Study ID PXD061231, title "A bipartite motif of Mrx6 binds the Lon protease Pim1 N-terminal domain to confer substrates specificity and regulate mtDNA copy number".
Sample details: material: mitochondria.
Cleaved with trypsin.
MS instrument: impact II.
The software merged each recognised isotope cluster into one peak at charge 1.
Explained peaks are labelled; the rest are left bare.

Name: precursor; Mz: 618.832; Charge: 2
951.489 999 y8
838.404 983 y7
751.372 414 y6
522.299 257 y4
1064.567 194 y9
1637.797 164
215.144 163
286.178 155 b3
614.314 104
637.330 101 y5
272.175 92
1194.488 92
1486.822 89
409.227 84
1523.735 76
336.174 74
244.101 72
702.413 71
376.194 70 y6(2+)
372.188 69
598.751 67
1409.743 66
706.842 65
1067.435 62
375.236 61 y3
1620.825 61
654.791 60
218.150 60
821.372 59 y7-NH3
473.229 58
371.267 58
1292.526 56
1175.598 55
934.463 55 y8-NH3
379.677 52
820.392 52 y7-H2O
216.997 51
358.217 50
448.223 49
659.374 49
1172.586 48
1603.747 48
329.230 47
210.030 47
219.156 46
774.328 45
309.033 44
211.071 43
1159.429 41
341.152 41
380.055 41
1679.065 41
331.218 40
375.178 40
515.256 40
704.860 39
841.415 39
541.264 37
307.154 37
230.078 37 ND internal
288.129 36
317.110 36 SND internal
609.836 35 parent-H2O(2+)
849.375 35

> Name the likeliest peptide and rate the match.
- ATILSNDFSIR	99%

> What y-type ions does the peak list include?
y3, y4, y5, y6, y7, y8 and y9.

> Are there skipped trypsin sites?
Missed cleavages: none.

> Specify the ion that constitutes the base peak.
Peak at m/z 951.489, assigned y8: the last 8 residues (LSNDFSIR), charge 1+.